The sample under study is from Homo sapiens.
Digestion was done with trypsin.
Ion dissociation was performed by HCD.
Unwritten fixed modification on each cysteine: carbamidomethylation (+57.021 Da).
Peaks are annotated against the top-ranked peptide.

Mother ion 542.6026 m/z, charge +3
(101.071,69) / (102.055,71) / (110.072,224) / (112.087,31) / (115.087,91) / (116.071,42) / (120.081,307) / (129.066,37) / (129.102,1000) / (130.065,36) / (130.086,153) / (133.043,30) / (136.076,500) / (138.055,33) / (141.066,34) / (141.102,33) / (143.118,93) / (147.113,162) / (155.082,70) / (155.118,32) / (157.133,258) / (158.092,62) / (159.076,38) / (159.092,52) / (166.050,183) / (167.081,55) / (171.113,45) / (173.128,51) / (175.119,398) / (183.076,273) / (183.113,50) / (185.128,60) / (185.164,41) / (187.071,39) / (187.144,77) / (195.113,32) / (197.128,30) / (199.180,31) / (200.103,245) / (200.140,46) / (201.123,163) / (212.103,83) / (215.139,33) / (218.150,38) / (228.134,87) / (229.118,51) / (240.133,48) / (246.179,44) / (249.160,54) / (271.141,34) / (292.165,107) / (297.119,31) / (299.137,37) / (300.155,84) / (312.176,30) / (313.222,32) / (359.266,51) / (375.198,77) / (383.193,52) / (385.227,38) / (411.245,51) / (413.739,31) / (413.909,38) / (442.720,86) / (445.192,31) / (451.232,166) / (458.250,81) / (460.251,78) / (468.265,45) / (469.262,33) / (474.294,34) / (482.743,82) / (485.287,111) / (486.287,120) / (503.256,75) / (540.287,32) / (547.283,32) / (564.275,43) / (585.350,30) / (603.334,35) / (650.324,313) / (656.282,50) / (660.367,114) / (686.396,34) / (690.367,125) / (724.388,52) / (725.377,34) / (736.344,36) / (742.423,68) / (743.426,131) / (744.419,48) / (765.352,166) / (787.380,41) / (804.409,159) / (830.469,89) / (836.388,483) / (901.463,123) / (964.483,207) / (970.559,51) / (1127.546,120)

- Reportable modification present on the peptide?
  No, none.

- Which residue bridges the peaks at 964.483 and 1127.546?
  Delta = 163.063; match: tyrosine (Y) (residue mass 163.063).

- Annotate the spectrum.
  m/z 101.07: immonium Q
m/z 102.06: immonium E
m/z 112.09: immonium R-NH3
m/z 120.08: immonium F
m/z 136.08: immonium Y
m/z 158.09: y(1)-NH3
m/z 175.12: y(1)
m/z 183.08: b(2)-NH3
m/z 200.10: b(2)
m/z 271.14: b(3)
m/z 300.16: int ADI
m/z 375.20: y(3)
m/z 482.74: y(8)++
m/z 503.26: y(4)
m/z 564.28: y(9)++
m/z 650.32: y(5)
m/z 765.35: y(6)
m/z 836.39: y(7)
m/z 964.48: y(8)
m/z 1127.55: y(9)

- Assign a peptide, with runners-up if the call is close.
  AQADIYKADFQAER, probability 99%

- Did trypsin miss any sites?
  Cleavage did not occur after K7; the total is 1.

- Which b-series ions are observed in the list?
  b2 and b3.

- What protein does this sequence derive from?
  NF-kappa-B essential modulator (IKBKG, Q9Y6K9), residues 303 to 316.

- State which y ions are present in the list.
  y1, y3, y4, y5, y6, y7, y8 and y9.